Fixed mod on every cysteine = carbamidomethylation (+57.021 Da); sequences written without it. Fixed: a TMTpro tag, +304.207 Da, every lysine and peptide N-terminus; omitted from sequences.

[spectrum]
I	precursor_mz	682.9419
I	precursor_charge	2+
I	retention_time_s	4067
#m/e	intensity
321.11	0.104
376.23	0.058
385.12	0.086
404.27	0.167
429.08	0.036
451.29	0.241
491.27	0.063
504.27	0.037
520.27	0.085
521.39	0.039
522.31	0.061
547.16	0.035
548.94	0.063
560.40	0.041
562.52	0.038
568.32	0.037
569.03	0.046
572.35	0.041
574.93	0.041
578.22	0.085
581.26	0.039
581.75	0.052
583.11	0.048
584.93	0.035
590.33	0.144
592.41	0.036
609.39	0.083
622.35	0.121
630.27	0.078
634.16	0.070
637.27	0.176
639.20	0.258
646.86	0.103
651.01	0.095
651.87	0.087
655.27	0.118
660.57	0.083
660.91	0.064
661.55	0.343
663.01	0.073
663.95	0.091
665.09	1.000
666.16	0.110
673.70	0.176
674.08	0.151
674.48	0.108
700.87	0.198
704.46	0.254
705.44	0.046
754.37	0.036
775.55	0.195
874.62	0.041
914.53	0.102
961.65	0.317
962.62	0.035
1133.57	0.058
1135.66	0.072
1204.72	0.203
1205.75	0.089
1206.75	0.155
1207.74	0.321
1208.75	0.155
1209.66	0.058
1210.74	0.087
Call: VSVNPLK
Assignment confidence: 99%
Alternative assignments: none
Modified residues: only the fixed ones
Chemical formula: C50[13C]14H111N11[15N]4O16
Matched intensity: 30%
Bond coverage: 5 of 6
Order not fixed by the main ion series: P5-L6
Peak assignments: [(451.29, "y1"), (661.55, "y3"), (775.55, "y4"), (874.62, "y5"), (961.65, "y6"), (404.27, "b1"), (491.27, "b2"), (590.33, "b3"), (704.46, "b4"), (914.53, "b6"), (572.35, "b3-H2O"), (376.23, "a1"), (562.52, "a3"), (674.08, "prec-H2O 2+"), (705.44, "b4 iso1"), (962.62, "y6 iso1")]

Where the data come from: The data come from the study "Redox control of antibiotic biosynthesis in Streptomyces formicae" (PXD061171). Species sampled: Streptomyces formicae. Recorded for this sample: material: whole-cell biomass; medium: SFM agar; time: 5 days growth. Peptides were produced with trypsin as the protease. Mass spectrometer: Orbitrap Eclipse. Fragmentation method: CID. Low-resolution MS/MS; allow 0.5 m/z on fragment masses.